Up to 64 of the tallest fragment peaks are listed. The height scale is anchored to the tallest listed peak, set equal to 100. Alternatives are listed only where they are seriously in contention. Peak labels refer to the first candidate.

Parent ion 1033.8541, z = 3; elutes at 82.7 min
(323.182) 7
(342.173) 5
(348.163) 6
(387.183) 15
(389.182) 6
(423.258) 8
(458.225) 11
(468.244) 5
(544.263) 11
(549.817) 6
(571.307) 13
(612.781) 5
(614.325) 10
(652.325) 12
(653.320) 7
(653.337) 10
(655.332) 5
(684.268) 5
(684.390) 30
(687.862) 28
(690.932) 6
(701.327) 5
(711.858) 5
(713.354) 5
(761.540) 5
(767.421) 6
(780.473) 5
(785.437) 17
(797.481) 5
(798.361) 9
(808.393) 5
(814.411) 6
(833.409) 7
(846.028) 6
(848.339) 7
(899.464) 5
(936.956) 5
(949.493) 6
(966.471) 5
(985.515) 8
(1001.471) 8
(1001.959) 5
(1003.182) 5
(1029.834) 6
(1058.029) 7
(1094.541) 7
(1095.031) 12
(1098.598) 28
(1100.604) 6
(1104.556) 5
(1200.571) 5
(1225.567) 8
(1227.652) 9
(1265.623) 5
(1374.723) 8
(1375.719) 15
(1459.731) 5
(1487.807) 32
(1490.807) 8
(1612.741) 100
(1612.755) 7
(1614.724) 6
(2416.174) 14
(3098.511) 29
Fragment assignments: 387.18: b4, 389.18: PYQ internal, 423.26: y3, 571.31: b6, 612.78: y10++, 652.33: y5, 684.39: b7, 767.42: b8-H2O, 785.44: b8, 798.36: y13-NH3++, 936.96: y15++, 985.52: b10, 1001.47: y16++, 1058.03: y17++, 1098.60: b11, 1227.65: b12, 1374.72: b13, 1487.81: b14, 1612.76: y13, 2416.17: y20
Call: IASDLAITEAIEFLPYQSDEQINDLYK - 0.90
Theoretical neutral mass: 3098.5336 Da | Precursor error: +2.2 ppm | Intensity explained: 37% | Backbone bonds with an ion: 12 of 26 | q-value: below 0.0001 | Protein match: Candidate alpha-glycosyltransferase Glycosyltransferase family 4 (Fjoh_0340, A5FN35) | Protein's organism: Flavobacterium johnsoniae | Precursor neutral mass: 3098.540 Da

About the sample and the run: The biological source of the sample is Flavobacterium johnsoniae. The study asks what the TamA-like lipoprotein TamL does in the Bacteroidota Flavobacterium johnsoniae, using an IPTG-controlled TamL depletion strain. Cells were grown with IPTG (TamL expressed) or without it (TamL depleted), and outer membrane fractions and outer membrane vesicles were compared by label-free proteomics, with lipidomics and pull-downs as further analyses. The peptides come from proteins digested with trypsin. The spectra were recorded on timsTOF Pro.